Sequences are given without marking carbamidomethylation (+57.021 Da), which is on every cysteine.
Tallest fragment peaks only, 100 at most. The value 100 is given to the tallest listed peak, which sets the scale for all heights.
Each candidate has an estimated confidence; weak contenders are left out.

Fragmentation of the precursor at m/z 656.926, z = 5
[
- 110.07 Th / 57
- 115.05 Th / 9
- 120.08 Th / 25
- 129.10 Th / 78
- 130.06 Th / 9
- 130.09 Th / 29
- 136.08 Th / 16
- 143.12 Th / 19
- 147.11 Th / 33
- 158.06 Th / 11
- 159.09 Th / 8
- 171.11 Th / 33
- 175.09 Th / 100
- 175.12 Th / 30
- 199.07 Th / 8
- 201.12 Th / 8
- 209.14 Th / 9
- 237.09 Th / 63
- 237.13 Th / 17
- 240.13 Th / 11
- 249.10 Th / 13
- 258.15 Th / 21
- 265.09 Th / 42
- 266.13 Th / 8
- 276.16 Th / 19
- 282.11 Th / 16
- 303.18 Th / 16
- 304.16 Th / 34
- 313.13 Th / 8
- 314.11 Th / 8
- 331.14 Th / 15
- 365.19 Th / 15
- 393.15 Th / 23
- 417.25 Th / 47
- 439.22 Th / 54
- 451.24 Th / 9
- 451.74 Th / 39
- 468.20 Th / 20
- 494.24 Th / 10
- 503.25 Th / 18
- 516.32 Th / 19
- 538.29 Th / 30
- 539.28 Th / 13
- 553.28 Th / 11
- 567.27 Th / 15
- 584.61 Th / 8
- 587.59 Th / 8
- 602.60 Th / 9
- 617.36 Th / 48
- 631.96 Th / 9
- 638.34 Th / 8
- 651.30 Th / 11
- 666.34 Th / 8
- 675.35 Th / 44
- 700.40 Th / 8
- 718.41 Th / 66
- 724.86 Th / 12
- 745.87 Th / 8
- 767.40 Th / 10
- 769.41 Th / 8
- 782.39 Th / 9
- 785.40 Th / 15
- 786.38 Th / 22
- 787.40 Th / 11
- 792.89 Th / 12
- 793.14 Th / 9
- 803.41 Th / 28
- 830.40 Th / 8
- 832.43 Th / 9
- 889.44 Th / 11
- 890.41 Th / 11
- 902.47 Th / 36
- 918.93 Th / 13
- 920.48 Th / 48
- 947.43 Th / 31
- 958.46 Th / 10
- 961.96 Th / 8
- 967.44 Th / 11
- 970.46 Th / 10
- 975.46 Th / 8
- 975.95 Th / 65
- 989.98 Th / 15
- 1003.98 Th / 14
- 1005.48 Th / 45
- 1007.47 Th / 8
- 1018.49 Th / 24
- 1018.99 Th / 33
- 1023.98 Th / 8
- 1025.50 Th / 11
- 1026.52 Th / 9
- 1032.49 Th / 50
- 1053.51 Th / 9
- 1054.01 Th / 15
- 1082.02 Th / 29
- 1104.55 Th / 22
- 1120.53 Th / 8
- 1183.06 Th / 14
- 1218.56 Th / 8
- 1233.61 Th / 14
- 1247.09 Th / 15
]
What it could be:
1. LGGGSEDAKEIM(+15.99)QHRFFAGIVW(+31.99)QHVYEK (35%)
2. something else (65%)
Ion assignments: H immonium at 110.07, F immonium at 120.08, y1-H2O at 129.10, y1-NH3 at 130.09, Y immonium at 136.08, a2 at 143.12, y1 at 147.11, W immonium at 159.09, b2 at 171.11, y2-H2O at 258.15, y2 at 276.16, int QHV at 365.19, y3 at 439.22, y4 at 538.29, y5 at 675.35, y12-H2O++ at 745.87, y6-H2O at 785.40, y6-NH3 at 786.38, y6 at 803.41, y23+++ at 970.46, y25+++ at 1018.49, y8 at 1120.53, y9 at 1233.61

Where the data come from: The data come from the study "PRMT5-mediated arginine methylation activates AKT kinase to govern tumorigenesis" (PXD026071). The sample under study is from Homo sapiens. HA-AKT1 immunoprecipitated from transfected HEK293T cells, SDS-PAGE band excised, trypsin digested; EASY nLC 1200, C18 50 cm column, 180 min gradient; Orbitrap Fusion Lumos DDA with HCD; MaxQuant search. The protein sample was treated with trypsin for digestion. MS instrument: Orbitrap Fusion Lumos | fragmentation: HCD.